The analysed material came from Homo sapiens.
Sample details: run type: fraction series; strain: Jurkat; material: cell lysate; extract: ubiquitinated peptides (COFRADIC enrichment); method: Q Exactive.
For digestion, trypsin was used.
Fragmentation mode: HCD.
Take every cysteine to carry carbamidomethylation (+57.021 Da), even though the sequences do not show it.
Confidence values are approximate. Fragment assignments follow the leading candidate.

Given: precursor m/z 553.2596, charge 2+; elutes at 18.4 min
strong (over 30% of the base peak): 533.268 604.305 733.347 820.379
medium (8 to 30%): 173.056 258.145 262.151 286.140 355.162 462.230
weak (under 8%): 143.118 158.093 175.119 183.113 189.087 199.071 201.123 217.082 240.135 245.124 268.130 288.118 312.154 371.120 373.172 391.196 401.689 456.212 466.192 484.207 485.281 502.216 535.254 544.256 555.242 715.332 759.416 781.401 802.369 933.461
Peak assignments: 158.093 y1-NH3 | 173.056 b2 | 175.119 y1 | 183.113 internal-LS-H2O | 189.087 internal-SE-CO | 199.071 internal-SE-H2O | 201.123 internal-LS | 217.082 internal-SE | 245.124 y2-NH3 | 258.145 a3 | 262.151 y2 | 268.130 b3-H2O | 286.140 b3 | 288.118 internal-SEA | 355.162 b4-H2O | 373.172 b4 | 391.196 y3 | 401.689 y8-H2O²⁺ | 462.230 y4 | 484.207 b5-H2O | 502.216 b5 | 533.268 y5 | 544.256 precursor-H2O²⁺ | 555.242 b6-H2O | 604.305 y6 | 715.332 b8 | 733.347 y7 | 802.369 y8-H2O | 820.379 y8 | 933.461 y9
Match: DGLSEAAAQ(+0.98)SR (99%)
Calculated mass: 1104.5047 Da; Matched intensity: 94%; Bond coverage: 9 of 10; Residues whose order the peaks leave open: D1-G2